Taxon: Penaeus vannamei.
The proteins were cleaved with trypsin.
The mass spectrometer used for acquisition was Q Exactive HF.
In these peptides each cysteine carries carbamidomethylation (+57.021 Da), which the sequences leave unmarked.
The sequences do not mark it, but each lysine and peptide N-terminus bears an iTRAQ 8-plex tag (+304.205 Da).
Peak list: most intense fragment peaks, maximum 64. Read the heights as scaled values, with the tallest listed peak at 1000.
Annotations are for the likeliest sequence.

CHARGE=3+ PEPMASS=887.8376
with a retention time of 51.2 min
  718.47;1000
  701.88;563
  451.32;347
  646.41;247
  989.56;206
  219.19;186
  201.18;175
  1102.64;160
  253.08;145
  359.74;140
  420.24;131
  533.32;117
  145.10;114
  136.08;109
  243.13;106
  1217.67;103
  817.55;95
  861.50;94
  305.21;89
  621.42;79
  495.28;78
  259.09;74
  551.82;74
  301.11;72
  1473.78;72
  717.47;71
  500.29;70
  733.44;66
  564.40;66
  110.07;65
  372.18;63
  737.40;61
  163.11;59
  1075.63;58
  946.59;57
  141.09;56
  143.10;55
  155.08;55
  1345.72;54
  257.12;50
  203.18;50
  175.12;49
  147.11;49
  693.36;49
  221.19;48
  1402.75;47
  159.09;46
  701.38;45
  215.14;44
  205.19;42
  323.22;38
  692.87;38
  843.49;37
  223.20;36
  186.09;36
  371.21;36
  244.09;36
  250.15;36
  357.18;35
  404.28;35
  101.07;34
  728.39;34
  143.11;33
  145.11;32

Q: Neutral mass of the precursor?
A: The value is 2660.491 Da, the product of (m/z − 1.00728) and 3.

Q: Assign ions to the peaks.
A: 451.32 y1 +K, 564.40 y2 +L, 621.42 y3 +G, 718.47 y4 +P, 359.74 y4²⁺, 817.55 y5 +V, 946.59 y6 +E, 1075.63 y7 +E, 420.24 b1 +D, 533.32 b2 +L, 646.41 b3 +L, 733.44 b4 +S, 861.50 b5 +Q, 989.56 b6 +Q, 1102.64 b7 +I, 1217.67 b8 +D, 1345.72 b9 +Q, 1402.75 b10 +G, 1473.78 b11 +A, 843.49 b5-H2O, 155.08 internal PG, 186.09 internal QG, 215.14 internal LE-CO, 243.13 internal LE, 244.09 internal DQ, 257.12 internal QQ, 259.09 internal EE, 301.11 internal DQG, 357.18 internal QID, 101.07 imm. Q

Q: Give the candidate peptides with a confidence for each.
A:
#1 DLLSQQIDQGALEEVPGLK (99%)

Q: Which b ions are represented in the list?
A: b1, b2, b3, b4, b5, b6, b7, b8, b9, b10 and b11.

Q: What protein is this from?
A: Caspase 4 (C7M84_020513, A0A423SBU4), residues 195 to 213.

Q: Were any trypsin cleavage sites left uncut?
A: Count: 0.

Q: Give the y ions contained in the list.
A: y1, y2, y3, y4, y5, y6 and y7.